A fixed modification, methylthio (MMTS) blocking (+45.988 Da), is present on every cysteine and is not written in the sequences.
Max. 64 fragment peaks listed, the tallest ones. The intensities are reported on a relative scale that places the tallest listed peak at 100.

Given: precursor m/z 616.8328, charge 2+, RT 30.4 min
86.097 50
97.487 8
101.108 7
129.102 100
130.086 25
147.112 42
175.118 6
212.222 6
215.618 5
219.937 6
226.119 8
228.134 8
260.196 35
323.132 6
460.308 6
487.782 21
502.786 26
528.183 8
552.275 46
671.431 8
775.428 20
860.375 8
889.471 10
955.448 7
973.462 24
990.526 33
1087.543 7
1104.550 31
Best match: KNTNSNNSILK [almost certain, 99%]
Mods: none; Formula: C50H89N17O19; Theoretical neutral mass: 1231.6521 Da; Bond coverage: 8 of 10; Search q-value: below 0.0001; Stretches of unproven order: S5-N7
Annotation: y(1) = 147.112; y(2) = 260.196; y(4) = 460.308; y(7) = 775.428; y(8) = 889.471; y(9) = 990.526; y(10) = 1104.550; b(8) = 860.375; b(9) = 973.462; y(1)-H2O = 129.102; y(1)-NH3 = 130.086; y(10)-NH3 = 1087.543; b(2)-NH3 = 226.119; b(9)-H2O = 955.448; a(1) = 101.108; immonium L/I = 86.097

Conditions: Taxon: Saccharomyces cerevisiae. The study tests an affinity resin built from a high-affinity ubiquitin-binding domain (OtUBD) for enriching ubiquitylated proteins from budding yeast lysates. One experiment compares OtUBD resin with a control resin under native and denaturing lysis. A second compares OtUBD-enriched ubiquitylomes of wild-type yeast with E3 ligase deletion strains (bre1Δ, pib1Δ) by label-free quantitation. Recorded for this sample: material: whole cell lysate, affinity pulldown eluate; medium: YPD; time: mid-exponential phase. Digested with trypsin. Analysis was carried out on Q Exactive.